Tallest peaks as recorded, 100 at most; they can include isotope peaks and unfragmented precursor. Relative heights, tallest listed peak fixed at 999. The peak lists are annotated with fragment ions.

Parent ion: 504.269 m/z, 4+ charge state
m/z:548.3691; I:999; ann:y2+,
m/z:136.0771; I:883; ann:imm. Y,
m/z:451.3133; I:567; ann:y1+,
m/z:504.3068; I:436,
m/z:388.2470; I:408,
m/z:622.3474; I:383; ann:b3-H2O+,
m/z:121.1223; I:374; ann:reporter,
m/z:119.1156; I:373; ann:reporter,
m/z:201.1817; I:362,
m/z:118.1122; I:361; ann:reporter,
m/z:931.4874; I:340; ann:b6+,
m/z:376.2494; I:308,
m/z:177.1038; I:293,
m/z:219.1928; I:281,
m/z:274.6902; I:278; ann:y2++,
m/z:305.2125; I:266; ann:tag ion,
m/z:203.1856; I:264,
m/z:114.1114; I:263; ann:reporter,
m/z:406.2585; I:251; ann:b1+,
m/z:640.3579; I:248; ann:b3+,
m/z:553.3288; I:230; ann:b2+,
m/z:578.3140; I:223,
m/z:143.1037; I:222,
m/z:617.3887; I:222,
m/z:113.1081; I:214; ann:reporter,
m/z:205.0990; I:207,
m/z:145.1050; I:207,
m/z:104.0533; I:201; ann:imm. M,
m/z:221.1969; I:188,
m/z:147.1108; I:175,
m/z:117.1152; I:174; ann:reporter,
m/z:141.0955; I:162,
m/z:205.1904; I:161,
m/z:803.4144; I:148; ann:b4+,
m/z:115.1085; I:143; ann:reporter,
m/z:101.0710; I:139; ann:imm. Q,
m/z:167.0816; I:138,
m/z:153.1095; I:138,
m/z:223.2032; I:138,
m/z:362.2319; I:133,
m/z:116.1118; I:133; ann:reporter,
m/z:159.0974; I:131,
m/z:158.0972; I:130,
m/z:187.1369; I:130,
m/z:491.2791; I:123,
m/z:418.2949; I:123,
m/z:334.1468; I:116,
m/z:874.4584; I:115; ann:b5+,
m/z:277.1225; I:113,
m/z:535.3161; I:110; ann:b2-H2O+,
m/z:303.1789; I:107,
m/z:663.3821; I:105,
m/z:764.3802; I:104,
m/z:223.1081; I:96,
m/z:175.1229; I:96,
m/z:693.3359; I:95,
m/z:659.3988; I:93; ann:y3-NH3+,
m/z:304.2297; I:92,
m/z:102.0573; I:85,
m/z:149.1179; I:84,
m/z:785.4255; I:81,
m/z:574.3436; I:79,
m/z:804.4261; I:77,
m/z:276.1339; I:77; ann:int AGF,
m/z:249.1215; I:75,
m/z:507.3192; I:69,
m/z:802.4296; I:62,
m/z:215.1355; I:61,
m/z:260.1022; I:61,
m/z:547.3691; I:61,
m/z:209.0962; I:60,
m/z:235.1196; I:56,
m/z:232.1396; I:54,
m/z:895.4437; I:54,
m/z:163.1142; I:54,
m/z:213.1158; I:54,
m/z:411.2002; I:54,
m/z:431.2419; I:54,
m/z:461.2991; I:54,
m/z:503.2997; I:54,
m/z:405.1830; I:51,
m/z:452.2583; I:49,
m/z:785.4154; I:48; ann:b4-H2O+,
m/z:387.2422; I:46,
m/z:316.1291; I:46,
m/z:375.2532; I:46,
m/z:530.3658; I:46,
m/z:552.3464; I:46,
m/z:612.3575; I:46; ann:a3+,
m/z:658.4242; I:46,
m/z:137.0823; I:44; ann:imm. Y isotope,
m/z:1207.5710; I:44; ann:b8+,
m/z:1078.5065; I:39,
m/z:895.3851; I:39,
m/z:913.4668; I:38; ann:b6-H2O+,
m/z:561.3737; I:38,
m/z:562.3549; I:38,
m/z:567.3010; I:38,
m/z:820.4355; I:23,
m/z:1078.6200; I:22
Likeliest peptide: [iTRAQ8plex]-TFSYAGFEMQPK[iTRAQ8plex] - confident
Chemical formula: C79[13C]14H140N20[15N]2O25S | Calculated mass: 2013.0491 Da | Intensity explained: 48% | Bond coverage: 9 of 11 | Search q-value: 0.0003 | Source protein: T-complex protein 1 subunit eta (CCT7, Q99832) | Residues: 219-230 | Organism: Homo sapiens | Neutral mass: 2013.047 Da | Residues whose order the peaks leave open: F7-E8, M9-Q10

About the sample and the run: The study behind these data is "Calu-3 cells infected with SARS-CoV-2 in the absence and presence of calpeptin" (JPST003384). The biological material was derived from Homo sapiens. Protease used: trypsin. Acquired on TripleTOF 5600.